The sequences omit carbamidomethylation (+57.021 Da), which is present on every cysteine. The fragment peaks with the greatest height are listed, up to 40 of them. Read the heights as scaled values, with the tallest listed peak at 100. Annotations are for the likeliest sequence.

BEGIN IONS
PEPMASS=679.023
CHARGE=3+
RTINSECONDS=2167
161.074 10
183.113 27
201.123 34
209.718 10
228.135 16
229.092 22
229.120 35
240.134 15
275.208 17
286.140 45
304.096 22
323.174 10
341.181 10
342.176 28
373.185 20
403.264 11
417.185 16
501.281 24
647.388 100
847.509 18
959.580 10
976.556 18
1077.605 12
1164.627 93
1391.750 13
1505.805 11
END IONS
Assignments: 275.208 y2, 403.264 y3, 647.388 y5, 847.509 y7, 976.556 y8, 1077.605 y9, 1164.627 y10, 1391.750 y12, 1505.805 y13, 229.120 b2, 286.140 b3, 417.185 b4, 201.123 a2, 228.135 internal-LN, 229.092 internal-NN, 304.096 internal-DGM, 342.176 internal-LNN, 501.281 internal-PFQK
Top hit: IDGMLNNISTESLPFQKK (near certain)
Modifications: none; Elemental formula: C89H147N23O29S; Intensity explained: 83%; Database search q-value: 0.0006; Observed mass: 2034.047 Da

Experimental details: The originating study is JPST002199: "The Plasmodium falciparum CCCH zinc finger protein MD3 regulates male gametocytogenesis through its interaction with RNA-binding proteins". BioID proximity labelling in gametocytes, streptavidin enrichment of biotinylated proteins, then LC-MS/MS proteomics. Peptides were generated by digestion with trypsin. Spectra were acquired by HCD fragmentation.